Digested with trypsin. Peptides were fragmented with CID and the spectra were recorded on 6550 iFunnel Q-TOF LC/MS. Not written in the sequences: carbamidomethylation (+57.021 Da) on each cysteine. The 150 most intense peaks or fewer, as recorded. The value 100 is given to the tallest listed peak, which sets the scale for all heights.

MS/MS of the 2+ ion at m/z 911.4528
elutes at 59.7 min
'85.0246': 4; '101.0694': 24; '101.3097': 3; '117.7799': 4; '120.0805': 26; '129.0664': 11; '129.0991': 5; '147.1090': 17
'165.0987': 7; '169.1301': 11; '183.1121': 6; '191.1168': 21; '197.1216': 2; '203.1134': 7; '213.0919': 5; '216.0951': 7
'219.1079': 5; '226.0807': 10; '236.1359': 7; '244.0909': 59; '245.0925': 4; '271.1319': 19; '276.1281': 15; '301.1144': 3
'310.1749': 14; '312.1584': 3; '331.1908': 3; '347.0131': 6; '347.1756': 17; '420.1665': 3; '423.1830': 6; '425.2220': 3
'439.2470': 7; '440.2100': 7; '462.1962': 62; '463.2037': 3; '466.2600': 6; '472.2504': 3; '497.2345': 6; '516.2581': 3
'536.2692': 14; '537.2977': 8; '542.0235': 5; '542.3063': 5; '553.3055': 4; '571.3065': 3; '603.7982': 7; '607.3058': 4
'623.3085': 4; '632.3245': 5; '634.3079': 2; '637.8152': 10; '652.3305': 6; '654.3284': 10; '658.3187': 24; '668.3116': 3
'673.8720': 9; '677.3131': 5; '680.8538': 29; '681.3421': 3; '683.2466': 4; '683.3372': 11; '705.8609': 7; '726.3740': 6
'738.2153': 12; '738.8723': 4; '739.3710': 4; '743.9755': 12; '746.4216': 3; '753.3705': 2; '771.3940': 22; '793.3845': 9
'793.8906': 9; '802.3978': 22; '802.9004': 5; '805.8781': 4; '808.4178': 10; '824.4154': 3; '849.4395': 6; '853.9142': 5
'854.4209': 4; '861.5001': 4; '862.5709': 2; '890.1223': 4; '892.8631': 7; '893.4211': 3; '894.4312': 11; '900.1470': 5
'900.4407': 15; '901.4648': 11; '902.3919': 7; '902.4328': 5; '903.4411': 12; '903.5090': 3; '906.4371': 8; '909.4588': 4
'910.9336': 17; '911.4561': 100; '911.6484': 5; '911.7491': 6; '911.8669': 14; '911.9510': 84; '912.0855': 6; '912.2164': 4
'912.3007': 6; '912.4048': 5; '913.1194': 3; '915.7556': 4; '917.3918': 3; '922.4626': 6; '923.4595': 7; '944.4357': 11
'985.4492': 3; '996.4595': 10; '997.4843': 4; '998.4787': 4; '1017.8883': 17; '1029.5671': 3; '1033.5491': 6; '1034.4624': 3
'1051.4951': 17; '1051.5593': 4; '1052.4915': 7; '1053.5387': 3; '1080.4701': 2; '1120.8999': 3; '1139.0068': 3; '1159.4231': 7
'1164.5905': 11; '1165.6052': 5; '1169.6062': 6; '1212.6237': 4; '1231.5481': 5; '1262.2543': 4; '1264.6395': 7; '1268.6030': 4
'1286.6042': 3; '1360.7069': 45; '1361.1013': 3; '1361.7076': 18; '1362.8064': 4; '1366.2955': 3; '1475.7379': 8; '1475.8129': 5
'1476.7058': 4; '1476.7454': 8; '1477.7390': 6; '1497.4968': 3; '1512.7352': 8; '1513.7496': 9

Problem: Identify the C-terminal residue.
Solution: K, lysine.

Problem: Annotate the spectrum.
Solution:
y2 +YK 310.1749
y4 +GV 466.2600
y5 +A 537.2977
y6 +D 652.3305
y8 +GV 808.4178
y9 +N 922.4626
y10 +E 1051.4951
y11 +L 1164.5905
y12^2+ +V 632.3245
y13 +P 1360.7069
y13^2+ 680.8538
y14 +D 1475.7379
y15^2+ +Q 802.3978
b2 +AF 219.1079
b3 +Q 347.1756
b4 +D 462.1962
b6 +PV 658.3187
b7 +L 771.3940
b8 +E 900.4407
b15 1512.7352
y6-H2O 634.3079
y10-NH3 1034.4624
y15-H2O^2+ 793.3845
b9-H2O 996.4595
b12-NH3 1268.6030
a2 191.1168
p-H2O^2+ 902.4328
p^2+ 911.4561
AG internal 129.0664
QD-CO internal 216.0951
QD internal 244.0909
ENG internal 301.1144
QDPV internal 440.2100
imm(Q) 101.0694
imm(F) 120.0805
QD internal M+1 245.0925
b4 M+1 463.2037
y15-H2O^2+ M+1 793.8906
y15^2+ M+1 802.9004
y10 M+1 1052.4915
y13 M+1 1361.7076
y14 M+1 1476.7454
y14 M+2 1477.7390
b15 M+1 1513.7496

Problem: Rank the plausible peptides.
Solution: AFQDPVLENGVDAGVYK
Posterior probability: 99%

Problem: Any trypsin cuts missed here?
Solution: There are none.

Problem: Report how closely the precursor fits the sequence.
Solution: The deviation from the calculated m/z of 911.4545 is -1.9 ppm.